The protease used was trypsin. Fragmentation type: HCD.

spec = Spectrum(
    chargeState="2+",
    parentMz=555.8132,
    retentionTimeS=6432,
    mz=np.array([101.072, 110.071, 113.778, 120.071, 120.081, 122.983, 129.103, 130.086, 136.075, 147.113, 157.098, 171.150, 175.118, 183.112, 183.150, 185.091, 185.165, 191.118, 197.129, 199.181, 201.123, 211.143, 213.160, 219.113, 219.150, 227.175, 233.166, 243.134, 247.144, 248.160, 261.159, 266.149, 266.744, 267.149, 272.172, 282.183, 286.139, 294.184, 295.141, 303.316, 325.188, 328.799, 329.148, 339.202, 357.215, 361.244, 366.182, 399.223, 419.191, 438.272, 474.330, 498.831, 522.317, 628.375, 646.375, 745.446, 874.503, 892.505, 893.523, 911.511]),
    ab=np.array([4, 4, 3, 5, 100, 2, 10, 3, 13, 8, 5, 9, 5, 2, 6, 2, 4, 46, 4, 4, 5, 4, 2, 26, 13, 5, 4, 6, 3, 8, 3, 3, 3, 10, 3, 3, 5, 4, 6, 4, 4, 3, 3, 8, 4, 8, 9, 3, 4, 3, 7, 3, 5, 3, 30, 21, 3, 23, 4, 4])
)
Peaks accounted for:
imm F: 120.081
y1-H2O: 129.103
y1-NH3: 130.086
y1: 147.113
int(VG): 157.098
a2: 191.118
int(IL-CO): 199.181
b2: 219.113
int(FV-CO): 219.150
int(IL): 227.175
int(FV): 247.144
y2: 248.160
int(FF-CO): 267.149
int(GDI): 286.139
int(FF): 295.141
y3: 361.244
b3: 366.182
int(GDIL): 399.223
int(FVGD): 419.191
y4: 474.330
y6: 646.375
y7: 745.446
y8-H2O: 874.503
Proposed peptides: {"AFFVGDILTK": "99%"}
Calculated monoisotopic mass: 1109.6121 Da
Error: -0.2 ppm
Share of listed intensity explained: 66%
Observed mass: 1109.612 Da
Order not shown by the fragments: A1-F2, G5-D6